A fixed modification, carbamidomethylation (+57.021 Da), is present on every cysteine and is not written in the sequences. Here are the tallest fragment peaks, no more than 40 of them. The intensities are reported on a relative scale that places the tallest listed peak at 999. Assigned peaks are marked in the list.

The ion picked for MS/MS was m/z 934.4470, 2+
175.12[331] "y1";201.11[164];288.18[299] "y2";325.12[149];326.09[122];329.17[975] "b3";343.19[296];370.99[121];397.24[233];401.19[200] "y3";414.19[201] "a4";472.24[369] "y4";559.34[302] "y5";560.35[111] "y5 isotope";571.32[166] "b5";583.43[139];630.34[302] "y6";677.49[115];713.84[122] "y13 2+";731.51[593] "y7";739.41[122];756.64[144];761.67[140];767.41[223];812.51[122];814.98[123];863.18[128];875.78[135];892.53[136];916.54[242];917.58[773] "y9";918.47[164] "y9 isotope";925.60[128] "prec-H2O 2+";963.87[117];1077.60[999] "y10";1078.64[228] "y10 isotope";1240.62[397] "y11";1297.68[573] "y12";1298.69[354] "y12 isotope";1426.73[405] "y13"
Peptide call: VNDLEGYCGETASALIR [confident, 99%]
Error: +0.7 ppm
Share of listed intensity explained: 73%

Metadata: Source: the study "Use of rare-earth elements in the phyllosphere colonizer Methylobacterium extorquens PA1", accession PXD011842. This sample is of Methylorubrum extorquens PA1 origin. The sample: strain: PA1; material: bacterial cells. Digestion of the proteins employed trypsin. Spectra were recorded on Orbitrap Fusion using HCD fragmentation. Fragment m/z values are accurate only to about 0.5.